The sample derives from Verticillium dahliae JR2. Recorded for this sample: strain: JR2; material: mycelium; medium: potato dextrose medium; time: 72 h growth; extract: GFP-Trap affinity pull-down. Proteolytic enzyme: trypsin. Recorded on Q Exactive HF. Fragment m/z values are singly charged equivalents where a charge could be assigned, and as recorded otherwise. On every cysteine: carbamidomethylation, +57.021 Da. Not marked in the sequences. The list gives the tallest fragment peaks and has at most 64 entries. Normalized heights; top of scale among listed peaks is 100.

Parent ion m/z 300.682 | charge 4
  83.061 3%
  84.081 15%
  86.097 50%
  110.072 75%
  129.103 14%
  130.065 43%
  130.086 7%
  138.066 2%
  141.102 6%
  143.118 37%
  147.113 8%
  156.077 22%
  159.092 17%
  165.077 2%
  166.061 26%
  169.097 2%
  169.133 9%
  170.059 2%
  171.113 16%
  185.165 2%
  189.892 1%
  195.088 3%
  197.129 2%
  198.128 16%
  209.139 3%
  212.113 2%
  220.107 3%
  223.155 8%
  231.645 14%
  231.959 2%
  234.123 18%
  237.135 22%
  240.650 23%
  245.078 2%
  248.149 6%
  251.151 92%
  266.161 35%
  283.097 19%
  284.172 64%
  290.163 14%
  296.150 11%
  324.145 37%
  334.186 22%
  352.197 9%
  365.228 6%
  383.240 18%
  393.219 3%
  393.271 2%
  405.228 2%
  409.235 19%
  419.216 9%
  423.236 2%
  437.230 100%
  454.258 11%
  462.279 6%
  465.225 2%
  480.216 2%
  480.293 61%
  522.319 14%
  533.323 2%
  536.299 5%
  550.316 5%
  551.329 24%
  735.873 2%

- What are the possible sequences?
  IHWIVAPVHK
Chance of being right: 99%

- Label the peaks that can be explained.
  y1 +K 147.113
y2 +H 284.172
y3 +V 383.240
y4 +P 480.293
y4++ 240.650
y5 +A 551.329
b2 +IH 251.151
b3 +W 437.230
b4 +I 550.316
y1-H2O 129.103
y1-NH3 130.086
y2-H2O 266.161
y3-H2O 365.228
y4-H2O 462.279
b3-H2O 419.216
a2 223.155
a4 522.319
internal-AP-CO 141.102
internal-VA-CO 143.118
internal-AP 169.097
internal-PV-CO 169.133
internal-VA 171.113
internal-PV 197.129
internal-VH-CO 209.139
internal-VH 237.135
internal-HW-CO 296.150
internal-HW 324.145
internal-PVH 334.186
internal-APVH 405.228
internal-HWIV 536.299
immonium K-NH3 84.081
immonium L/I 86.097
immonium H 110.072
immonium W 159.092

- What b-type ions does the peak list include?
  b2, b3 and b4.

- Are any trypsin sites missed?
  None were missed.

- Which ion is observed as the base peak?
  The signal at m/z 437.230 corresponds to b3, namely the first 3 residues (IHW), charge 1+.